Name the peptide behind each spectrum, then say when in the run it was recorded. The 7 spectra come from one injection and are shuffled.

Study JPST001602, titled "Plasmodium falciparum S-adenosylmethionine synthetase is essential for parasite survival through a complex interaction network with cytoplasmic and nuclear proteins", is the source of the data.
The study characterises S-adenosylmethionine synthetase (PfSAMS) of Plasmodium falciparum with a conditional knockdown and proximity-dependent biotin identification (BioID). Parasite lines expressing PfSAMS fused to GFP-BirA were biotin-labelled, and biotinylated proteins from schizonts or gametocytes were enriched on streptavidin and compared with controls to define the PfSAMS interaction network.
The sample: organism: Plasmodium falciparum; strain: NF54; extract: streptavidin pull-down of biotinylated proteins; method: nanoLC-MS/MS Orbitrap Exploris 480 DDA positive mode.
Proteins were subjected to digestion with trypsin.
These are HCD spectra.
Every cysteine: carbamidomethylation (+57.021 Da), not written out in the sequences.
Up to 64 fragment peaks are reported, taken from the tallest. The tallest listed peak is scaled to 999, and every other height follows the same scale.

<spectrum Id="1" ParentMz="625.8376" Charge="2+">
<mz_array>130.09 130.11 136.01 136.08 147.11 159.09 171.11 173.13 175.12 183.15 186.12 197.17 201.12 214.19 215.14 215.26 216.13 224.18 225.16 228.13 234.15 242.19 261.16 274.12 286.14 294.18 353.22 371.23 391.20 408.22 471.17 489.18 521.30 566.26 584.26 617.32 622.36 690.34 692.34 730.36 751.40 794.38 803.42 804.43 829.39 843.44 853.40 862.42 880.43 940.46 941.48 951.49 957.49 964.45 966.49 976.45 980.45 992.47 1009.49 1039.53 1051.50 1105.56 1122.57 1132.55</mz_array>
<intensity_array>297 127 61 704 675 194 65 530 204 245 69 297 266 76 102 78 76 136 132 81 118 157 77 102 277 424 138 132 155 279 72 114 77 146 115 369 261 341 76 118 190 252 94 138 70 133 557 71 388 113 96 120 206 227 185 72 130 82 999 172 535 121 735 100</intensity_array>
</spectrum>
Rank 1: KLEEETLNFK [0.99]
Marked peaks:
- 130.09: y1-NH3
- 147.11: y1
- 214.19: a2
- 215.14: int TL
- 224.18: b2-H2O
- 225.16: b2-NH3
- 228.13: int LN
- 242.19: b2
- 294.18: y2
- 353.22: b3-H2O
- 371.23: b3
- 391.20: y3-NH3
- 408.22: y3
- 489.18: int EEET
- 521.30: y4
- 617.32: precursor-NH3++
- 622.36: y5
- 730.36: b6
- 751.40: y6
- 843.44: b7
- 862.42: y7-H2O
- 880.43: y7
- 940.46: b8-NH3
- 957.49: b8
- 992.47: y8-NH3
- 1009.49: y8
- 1105.56: y9-NH3
- 1122.57: y9
Recorded at 23.1 min

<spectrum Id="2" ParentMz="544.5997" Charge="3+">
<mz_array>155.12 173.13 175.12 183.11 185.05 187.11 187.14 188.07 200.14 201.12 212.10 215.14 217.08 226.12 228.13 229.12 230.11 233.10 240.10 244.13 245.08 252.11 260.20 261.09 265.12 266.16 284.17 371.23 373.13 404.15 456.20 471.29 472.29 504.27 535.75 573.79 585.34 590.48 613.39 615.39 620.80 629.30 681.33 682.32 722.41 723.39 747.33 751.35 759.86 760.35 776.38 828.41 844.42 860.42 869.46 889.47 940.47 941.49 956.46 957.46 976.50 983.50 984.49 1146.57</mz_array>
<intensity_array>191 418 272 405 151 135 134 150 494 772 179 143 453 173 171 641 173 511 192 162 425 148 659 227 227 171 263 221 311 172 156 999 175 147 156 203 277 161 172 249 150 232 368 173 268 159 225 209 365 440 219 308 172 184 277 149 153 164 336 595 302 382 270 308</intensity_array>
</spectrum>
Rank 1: IDEQYNFHNPNIK [0.99]
Marked peaks:
- 201.12: a2
- 229.12: b2
- 260.20: y2
- 373.13: int DEQ
- 471.29: y4
- 573.79: y9++
- 585.34: y5
- 629.30: y10-NH3++
- 722.41: y6
- 751.35: y12-NH3++
- 759.86: y12++
- 869.46: y7
- 983.50: y8
- 1146.57: y9
Recorded at 22.2 min

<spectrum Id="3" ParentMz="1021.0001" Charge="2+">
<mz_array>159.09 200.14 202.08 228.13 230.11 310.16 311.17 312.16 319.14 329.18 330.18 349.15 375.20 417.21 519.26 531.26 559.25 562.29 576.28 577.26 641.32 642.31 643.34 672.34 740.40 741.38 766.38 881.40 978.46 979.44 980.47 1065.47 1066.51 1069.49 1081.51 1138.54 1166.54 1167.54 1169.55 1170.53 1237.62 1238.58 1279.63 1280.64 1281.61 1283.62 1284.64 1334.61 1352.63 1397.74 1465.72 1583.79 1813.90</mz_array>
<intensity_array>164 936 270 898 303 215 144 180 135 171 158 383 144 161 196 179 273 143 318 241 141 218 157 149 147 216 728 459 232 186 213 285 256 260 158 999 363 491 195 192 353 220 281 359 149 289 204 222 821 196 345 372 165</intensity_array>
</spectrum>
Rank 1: NISNFIDVGTVDGFQGTEK [0.99]
Marked peaks:
- 200.14: a2
- 202.08: int SN
- 228.13: b2
- 349.15: int SNF
- 375.20: int NFI
- 559.25: b5-NH3
- 562.29: y5
- 576.28: b5
- 672.34: b6-NH3
- 766.38: y7
- 881.40: y8
- 980.47: y9
- 1081.51: y10
- 1138.54: y11
- 1237.62: y12
- 1334.61: y13-H2O
- 1352.63: y13
- 1465.72: y14
Recorded at 35.5 min

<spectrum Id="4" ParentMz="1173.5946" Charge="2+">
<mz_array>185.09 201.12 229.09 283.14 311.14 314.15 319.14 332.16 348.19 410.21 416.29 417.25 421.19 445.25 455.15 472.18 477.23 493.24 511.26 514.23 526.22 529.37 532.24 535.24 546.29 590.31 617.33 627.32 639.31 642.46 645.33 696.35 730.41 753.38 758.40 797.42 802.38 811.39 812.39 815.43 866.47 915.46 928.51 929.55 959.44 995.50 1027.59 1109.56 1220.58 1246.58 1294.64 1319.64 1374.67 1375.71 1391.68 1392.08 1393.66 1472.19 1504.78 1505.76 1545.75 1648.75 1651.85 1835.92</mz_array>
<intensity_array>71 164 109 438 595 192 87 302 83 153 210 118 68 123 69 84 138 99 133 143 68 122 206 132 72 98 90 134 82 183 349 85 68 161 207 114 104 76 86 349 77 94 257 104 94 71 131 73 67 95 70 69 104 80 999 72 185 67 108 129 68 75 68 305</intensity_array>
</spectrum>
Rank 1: YFVTPSFLPGQNELYINTDK [0.99]
Marked peaks:
- 185.09: int PS
- 201.12: int VT
- 283.14: a2
- 311.14: b2
- 314.15: int PSF-H2O
- 332.16: int PSF
- 348.19: int FVT
- 410.21: b3
- 445.25: int FVTP
- 477.23: y4
- 493.24: b4-H2O
- 511.26: b4
- 526.22: int PGQNE
- 590.31: y5
- 639.31: y11-NH3++
- 696.35: y12++
- 753.38: y6
- 866.47: y7
- 995.50: y8
- 1109.56: b10
- 1220.58: b11-NH3
- 1294.64: y11
- 1374.67: y12-NH3
- 1391.68: y12
- 1504.78: y13
- 1651.85: y14
- 1835.92: y16
Recorded at 39.6 min

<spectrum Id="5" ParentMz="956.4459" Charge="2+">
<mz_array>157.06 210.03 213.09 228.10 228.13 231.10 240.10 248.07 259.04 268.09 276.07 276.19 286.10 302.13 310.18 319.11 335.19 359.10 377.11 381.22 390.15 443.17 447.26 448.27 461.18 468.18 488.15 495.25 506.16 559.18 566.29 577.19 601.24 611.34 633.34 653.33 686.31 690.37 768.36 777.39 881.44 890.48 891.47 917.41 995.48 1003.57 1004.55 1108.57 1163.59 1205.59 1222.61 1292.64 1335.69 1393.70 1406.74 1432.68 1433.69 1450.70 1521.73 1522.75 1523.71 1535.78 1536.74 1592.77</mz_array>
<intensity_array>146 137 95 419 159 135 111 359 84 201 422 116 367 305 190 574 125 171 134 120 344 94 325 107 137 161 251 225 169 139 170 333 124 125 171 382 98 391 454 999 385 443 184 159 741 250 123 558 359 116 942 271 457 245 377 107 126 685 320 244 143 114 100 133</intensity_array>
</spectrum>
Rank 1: DCTEALNLNIDSANAYK [0.99]
Marked peaks:
- 213.09: int TE-H2O
- 228.13: int LN
- 231.10: int TE
- 248.07: a2
- 276.07: b2
- 302.13: int TEA
- 310.18: y2
- 359.10: b3-H2O
- 377.11: b3
- 381.22: y3
- 488.15: b4-H2O
- 495.25: y4
- 506.16: b4
- 559.18: b5-H2O
- 566.29: y5
- 577.19: b5
- 653.33: y6
- 768.36: y7
- 881.44: y8
- 917.41: b8
- 995.48: y9
- 1108.57: y10
- 1205.59: y11-NH3
- 1222.61: y11
- 1335.69: y12
- 1406.74: y13
- 1535.78: y14
Recorded at 30.0 min

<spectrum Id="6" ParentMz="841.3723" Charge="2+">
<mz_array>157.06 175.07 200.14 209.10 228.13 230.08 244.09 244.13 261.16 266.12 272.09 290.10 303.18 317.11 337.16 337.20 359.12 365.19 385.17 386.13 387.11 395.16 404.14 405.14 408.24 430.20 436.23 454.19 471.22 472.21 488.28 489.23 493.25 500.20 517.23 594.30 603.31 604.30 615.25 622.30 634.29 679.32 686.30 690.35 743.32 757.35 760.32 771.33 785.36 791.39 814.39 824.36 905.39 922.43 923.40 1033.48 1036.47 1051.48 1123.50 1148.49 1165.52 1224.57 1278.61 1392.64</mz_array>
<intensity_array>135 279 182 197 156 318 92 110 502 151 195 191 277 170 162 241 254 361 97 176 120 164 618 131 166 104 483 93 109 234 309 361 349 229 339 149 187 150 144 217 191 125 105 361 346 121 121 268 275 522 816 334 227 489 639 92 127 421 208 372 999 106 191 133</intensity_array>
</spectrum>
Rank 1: SSDNINEMTSDNINK [0.99]
Marked peaks:
- 157.06: b2-H2O
- 175.07: b2
- 200.14: int NI-CO
- 228.13: int NI
- 230.08: int DN
- 244.09: int NE
- 244.13: y2-NH3
- 261.16: y2
- 272.09: b3-H2O
- 290.10: b3
- 317.11: int SDN
- 386.13: b4-H2O
- 387.11: b4-NH3
- 404.14: b4
- 430.20: int SDNI
- 471.22: int NINE
- 488.28: y4
- 500.20: b5-NH3
- 517.23: b5
- 603.31: y5
- 690.35: y6
- 760.32: b7
- 791.39: y7
- 922.43: y8
- 1033.48: y9-H2O
- 1051.48: y9
- 1148.49: y10-NH3
- 1165.52: y10
- 1278.61: y11
- 1392.64: y12
Recorded at 20.4 min

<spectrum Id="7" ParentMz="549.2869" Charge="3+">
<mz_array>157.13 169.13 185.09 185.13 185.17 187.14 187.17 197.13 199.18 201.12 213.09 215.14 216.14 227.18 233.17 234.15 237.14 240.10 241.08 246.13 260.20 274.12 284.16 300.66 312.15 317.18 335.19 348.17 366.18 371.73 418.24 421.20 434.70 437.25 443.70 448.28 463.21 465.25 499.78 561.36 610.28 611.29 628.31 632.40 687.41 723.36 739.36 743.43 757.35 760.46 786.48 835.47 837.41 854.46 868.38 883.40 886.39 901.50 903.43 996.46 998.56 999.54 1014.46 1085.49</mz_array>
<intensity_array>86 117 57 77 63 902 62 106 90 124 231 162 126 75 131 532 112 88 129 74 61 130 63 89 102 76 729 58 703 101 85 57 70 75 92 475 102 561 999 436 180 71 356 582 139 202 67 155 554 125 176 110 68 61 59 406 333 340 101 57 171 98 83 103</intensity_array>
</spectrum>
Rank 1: DLHVYEEQALITSK [0.99]
Marked peaks:
- 157.13: int AL-CO
- 185.13: int AL
- 187.14: int IT-CO
- 199.18: int LI-CO
- 201.12: a2
- 215.14: int IT
- 216.14: y2-H2O
- 227.18: int LI
- 234.15: y2
- 237.14: int HV
- 317.18: y3-H2O
- 335.19: y3
- 348.17: b3-H2O
- 366.18: b3
- 371.73: y7-H2O++
- 434.70: b7-H2O++
- 437.25: a4
- 443.70: b7++
- 448.28: y4
- 465.25: b4
- 561.36: y5
- 628.31: b5
- 632.40: y6
- 743.43: y7-NH3
- 757.35: b6
- 760.46: y7
- 868.38: b7-H2O
- 886.39: b7
- 1014.46: b8
- 1085.49: b9
Further peaks fit a co-eluting peptide: VPDVNIEAIK/2 at m/z 549.32, with b2 197.13, y2 260.20, b3 312.15, y6 687.41, y8 901.50, y9 998.56
Recorded at 28.2 min